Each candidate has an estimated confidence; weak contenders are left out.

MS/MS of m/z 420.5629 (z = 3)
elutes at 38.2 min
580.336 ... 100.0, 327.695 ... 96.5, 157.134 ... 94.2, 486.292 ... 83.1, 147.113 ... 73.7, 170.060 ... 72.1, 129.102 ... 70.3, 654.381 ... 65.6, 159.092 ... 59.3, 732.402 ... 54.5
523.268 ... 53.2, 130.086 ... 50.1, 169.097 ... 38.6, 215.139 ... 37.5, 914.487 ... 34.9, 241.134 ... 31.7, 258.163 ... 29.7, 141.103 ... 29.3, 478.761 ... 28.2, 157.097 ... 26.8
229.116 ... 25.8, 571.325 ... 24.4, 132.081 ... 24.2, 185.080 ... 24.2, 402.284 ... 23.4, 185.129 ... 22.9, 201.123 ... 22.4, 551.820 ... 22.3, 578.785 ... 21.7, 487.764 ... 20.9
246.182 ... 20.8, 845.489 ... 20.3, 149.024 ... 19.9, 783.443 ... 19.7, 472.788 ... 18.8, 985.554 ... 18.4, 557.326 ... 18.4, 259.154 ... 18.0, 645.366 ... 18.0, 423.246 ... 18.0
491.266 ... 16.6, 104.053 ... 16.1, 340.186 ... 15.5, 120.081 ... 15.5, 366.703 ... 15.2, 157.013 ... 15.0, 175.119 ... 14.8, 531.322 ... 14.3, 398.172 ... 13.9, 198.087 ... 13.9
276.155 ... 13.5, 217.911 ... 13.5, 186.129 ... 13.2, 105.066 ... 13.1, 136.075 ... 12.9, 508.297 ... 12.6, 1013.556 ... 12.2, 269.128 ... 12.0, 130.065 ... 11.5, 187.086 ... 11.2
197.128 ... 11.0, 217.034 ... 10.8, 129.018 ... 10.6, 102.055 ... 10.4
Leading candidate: WVEISNEVRK - 0.99
Mods: none
Formula: C56H90N16O17
Theoretical neutral mass: 1258.6670 Da
Precursor error: -0.1 ppm
From protein: Nucleolar transcription factor 1 (Ubtf, P25976)
Position in protein: 72-81
Neutral mass: 1258.667 Da
Matched peaks:
- y1, 147.113
- y3, 402.284
- y4, 531.322
- y5, 645.366
- y6, 732.402
- y6^2, 366.703
- y7, 845.489
- y7^2, 423.246
- y8^2, 487.764
- y1-H2O, 129.102
- y1-NH3, 130.086
- y8-H2O^2, 478.761
- a2, 258.163
- imm E, 102.055
- imm W, 159.092

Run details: The sample was obtained from Mus musculus. Recorded for this sample: strain: NRAS-mutated mouse melanoma cells; material: cultured melanoma cells; medium: HAM F-12 with 10% fetal bovine serum; extract: anti-ARAF immunoprecipitation, on-bead tryptic digest. Cleaved with trypsin. Fragment spectra were generated by HCD and measured on Q Exactive HF-X.